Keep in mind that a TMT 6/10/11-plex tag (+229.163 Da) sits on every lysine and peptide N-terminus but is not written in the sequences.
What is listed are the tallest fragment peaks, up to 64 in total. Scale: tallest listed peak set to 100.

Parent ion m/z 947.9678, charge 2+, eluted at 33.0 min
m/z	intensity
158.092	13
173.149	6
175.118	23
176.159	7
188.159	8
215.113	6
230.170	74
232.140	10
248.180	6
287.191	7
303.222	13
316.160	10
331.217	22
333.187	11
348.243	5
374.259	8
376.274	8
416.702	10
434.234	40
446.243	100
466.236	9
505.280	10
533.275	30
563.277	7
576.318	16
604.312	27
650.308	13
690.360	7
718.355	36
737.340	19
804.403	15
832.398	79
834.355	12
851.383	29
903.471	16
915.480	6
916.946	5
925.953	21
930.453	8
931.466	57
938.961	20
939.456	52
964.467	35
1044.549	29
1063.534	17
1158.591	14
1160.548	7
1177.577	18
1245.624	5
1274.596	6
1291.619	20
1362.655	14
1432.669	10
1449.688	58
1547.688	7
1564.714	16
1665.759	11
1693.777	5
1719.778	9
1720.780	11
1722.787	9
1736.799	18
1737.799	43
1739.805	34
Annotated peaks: 175.118 y1, 232.140 y2, 333.187 y3, 434.234 y4, 563.277 y5, 650.308 y6, 737.340 y7, 851.383 y8, 964.467 y9, 1063.534 y10, 1177.577 y11, 1291.619 y12, 1362.655 y13, 1449.688 y14, 1564.714 y15, 331.217 b1, 446.243 b2, 533.275 b3, 604.312 b4, 718.355 b5, 832.398 b6, 931.466 b7, 1044.549 b8, 1158.591 b9, 1245.624 b10, 158.092 y1-NH3, 215.113 y2-NH3, 316.160 y3-NH3, 834.355 y8-NH3, 1160.548 y11-NH3, 1274.596 y12-NH3, 1432.669 y14-NH3, 1547.688 y15-NH3, 303.222 a1, 505.280 a3, 576.318 a4, 690.360 a5, 804.403 a6, 903.471 a7, 938.961 precursor-H2O²⁺, 939.456 precursor-NH3²⁺, 230.170 intact tag
Peptide: TDSANNVLNSSETTGR 0.99
PTMs: only the fixed ones | Theoretical neutral mass: 1893.9231 Da | Matched intensity: 80% | Backbone bonds with an ion: 15 of 15 | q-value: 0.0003 | Observed mass: 1893.921 Da

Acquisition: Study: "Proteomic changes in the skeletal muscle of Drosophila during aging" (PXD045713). Biological source: Drosophila melanogaster. Conditions of this sample: run type: fraction series; strain: w1118; material: thorax (skeletal muscle), male; mixed conditions: age 1 week and 8 weeks; fraction: 3. Cleaved with trypsin. The instrument in this experiment was Orbitrap Fusion; ions were fragmented by HCD.